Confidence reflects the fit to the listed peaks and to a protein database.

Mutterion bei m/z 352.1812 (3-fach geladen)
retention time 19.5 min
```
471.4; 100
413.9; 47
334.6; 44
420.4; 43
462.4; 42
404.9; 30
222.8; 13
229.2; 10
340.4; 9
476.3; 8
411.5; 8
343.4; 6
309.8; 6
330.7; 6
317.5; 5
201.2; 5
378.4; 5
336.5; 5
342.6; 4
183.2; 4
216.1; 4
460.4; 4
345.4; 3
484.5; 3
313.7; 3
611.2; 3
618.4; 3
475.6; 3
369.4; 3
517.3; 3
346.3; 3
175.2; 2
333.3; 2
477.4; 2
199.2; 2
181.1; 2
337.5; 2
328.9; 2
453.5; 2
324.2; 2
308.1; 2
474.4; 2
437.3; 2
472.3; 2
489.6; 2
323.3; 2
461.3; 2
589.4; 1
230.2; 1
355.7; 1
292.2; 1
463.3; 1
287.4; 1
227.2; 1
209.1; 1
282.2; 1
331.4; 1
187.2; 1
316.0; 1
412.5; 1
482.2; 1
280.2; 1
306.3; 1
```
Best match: LDAHTGDGIR - near certain, 99%
Formula: C43H71N15O16 | Mass error: +1.4 ppm | Intensity explained: 54% | Backbone bonds with an ion: 8 of 9 | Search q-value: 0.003 | Order not fixed by the main ion series: G8-I9
Annotation: 175.2: y1, 345.4: y3, 460.4: y4, 517.3: y5, 618.4: y6, 309.8: y6 2+, 378.4: y7 2+, 413.9: y8 2+, 471.4: y9 2+, 229.2: b2, 404.9: y8-H2O 2+, 462.4: y9-H2O 2+, 201.2: a2, 461.3: y4 M+1

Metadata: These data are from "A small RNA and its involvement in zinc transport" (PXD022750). The sample was prepared from Haloferax volcanii. Experimental condition: strain: H66; genotype: wild type; material: cells; extract: cytosolic fraction; medium: Hv-Ca medium with uracil; time: exponential phase (OD650 0.6-0.74). Proteins were proteolysed with trypsin. Data were collected with CID fragmentation on LTQ Orbitrap Velos. The fragment scans are low resolution (about ±0.5 m/z).